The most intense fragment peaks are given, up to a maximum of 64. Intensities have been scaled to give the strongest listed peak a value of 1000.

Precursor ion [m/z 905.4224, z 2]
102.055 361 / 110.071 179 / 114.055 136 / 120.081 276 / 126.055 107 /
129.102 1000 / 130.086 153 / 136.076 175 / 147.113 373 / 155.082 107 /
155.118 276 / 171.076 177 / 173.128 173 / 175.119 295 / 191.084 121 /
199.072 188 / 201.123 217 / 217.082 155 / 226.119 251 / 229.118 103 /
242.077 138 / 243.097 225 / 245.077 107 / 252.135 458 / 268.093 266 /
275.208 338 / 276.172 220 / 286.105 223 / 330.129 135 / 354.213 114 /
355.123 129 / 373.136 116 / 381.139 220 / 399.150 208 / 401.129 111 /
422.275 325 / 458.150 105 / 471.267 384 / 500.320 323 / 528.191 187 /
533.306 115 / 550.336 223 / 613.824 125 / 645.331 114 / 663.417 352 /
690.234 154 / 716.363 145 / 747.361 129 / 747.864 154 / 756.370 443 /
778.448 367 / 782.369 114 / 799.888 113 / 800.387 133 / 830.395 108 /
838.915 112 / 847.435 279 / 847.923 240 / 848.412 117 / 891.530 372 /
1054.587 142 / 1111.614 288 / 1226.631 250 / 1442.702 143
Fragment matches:
120.081 → imm. F
129.102 → y1-H2O
130.086 → y1-NH3
136.076 → imm. Y
147.113 → y1
173.128 → a2
201.123 → b2
275.208 → y2
422.275 → y3
533.306 → y4-NH3
550.336 → y4
613.824 → y10²⁺
663.417 → y5
756.370 → y13-H3PO4²⁺
778.448 → y6
799.888 → y14-H3PO4²⁺
800.387 → y14-H3PO4²⁺ 13C
891.530 → y7
1054.587 → y8
1111.614 → y9
1226.631 → y10
1442.702 → y12
Assignment: LSS(ph)TDDGYIDLQFKK [0.85]; LSST(ph)DDGYIDLQFKK [0.15]
The doubt is over which residue is modified.
Intensity explained: 44%
Protein match: Transmembrane protein 230 (TMEM230, Q96A57)
Location: 22-36
Organism: Homo sapiens
Observed mass: 1808.830 Da

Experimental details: The biological material was derived from Homo sapiens. Sample conditions: health: multiple myeloma; strain: AMO-1; extract: phosphopeptide enrichment (Fe3+-IMAC). Digestion: trypsin. For these measurements the instrument was Q Exactive Plus and fragmentation was done by HCD.